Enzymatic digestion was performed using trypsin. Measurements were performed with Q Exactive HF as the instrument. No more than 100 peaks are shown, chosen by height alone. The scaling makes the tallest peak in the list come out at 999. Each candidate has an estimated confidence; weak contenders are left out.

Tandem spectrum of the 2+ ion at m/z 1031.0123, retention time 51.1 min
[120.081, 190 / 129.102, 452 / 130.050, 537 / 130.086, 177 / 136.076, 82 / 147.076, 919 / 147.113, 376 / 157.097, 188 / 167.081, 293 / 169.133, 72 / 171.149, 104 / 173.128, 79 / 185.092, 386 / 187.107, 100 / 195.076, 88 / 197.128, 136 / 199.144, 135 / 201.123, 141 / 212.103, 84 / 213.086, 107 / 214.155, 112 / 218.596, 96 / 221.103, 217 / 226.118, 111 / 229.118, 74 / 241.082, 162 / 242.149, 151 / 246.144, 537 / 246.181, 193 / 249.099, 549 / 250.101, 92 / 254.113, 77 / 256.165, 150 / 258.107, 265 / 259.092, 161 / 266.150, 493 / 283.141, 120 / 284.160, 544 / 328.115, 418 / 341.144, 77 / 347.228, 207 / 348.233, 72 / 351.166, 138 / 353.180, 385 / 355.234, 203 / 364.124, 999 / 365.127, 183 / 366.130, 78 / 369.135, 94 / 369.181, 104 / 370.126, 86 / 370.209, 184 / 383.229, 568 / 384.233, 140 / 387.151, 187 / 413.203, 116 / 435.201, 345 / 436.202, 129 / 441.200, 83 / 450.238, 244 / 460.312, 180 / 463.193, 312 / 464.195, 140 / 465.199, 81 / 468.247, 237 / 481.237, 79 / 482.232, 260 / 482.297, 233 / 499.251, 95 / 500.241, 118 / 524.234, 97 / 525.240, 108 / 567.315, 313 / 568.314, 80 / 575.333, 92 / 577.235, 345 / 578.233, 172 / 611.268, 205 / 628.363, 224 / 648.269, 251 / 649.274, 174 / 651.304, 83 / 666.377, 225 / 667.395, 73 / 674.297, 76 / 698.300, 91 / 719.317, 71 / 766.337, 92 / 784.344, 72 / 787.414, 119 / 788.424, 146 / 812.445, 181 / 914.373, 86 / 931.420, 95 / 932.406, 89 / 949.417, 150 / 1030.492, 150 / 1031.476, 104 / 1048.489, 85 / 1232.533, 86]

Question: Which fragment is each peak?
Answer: 147.076 -> y1 +Q; 246.144 -> y2 +V; 628.363 -> y6; 812.445 -> y8 +PS; 242.149 -> b2 +QL; 370.209 -> b3 +Q; 499.251 -> b4 +E; 949.417 -> b8; 1048.489 -> b9 +V; 130.050 -> y1-17; 229.118 -> y2-17; 353.180 -> b3-17; 481.237 -> b4-18; 611.268 -> b5-17; 698.300 -> b6-17; 784.344 -> b7-18; 931.420 -> b8-18; 932.406 -> b8-17; 1232.533 -> b11-17; 214.155 -> a2; 266.150 -> PSV-18 internal; 284.160 -> PSV internal; 383.229 -> PSVV internal; 387.151 -> QEE internal; 468.247 -> PSPSV internal; 482.297 -> PSVVV internal; 567.315 -> PSPSVV internal; 120.081 -> F immonium; 384.233 -> PSVV internal+i; 568.314 -> PSPSVV internal+i

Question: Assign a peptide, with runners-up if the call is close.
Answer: QLQEESSFVSNPSPSVVVQ - 0.99

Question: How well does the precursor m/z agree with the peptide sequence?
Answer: Theoretical m/z 1031.0104; mass error +1.9 ppm.

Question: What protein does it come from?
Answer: Woronin body major protein hexA (hexA, Q4WUL0, Aspergillus fumigatus), residues 438 to 456 (shared; other genes: 6).

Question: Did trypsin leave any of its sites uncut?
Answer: No.

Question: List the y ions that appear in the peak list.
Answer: y1, y2, y6 and y8.